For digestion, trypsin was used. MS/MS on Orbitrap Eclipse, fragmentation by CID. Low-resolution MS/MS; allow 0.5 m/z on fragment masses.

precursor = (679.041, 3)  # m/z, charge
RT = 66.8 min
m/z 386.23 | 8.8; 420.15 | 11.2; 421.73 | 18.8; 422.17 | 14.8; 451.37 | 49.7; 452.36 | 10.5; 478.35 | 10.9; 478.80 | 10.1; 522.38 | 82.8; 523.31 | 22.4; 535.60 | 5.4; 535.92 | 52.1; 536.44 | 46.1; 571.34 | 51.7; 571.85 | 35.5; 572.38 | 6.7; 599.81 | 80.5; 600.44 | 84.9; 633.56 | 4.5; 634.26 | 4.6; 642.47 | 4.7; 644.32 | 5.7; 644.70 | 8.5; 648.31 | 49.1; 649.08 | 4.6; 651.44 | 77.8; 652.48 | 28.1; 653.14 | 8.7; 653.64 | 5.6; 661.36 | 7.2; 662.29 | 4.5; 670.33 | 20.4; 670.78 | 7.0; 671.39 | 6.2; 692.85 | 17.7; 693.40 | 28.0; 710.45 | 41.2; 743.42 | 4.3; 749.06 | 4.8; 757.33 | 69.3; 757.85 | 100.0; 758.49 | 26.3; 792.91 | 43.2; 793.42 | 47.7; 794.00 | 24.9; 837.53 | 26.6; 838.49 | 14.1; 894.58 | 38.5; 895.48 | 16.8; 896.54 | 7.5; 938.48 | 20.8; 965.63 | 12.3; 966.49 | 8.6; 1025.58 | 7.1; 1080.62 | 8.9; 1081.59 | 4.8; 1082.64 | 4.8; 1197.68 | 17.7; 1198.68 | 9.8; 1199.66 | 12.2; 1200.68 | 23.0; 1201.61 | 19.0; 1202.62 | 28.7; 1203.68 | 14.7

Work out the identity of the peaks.
ion	m/z
b11(2+)	757.85
y2	522.38
b9(2+)	599.81
y3	651.44
b7(2+)	535.92
b8(2+)	571.34
y1	451.37
b12(2+)	792.91
y5	894.58
y3 isotope	652.48
y4	837.53
y2 isotope	523.31
b5(2+)	421.73
b10(2+)	692.85
y5 isotope	895.48
y4 isotope	838.49
y6	965.63
b6(2+)	478.35
y1 isotope	452.36
y7	1080.62
b4(2+)	386.23
y6 isotope	966.49
y7 isotope	1081.59
b3	642.47

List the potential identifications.
(tmtpro)-TVHEALDAGWEAK(tmtpro)
Estimated probability: 99%

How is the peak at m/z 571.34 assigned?
m/z 571.34 is assigned as b8(2+), that is, the first 8 residues (TVHEALDA), charge 2+.

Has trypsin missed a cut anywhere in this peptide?
There are none.

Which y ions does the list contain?
y1, y2, y3, y4, y5, y6 and y7.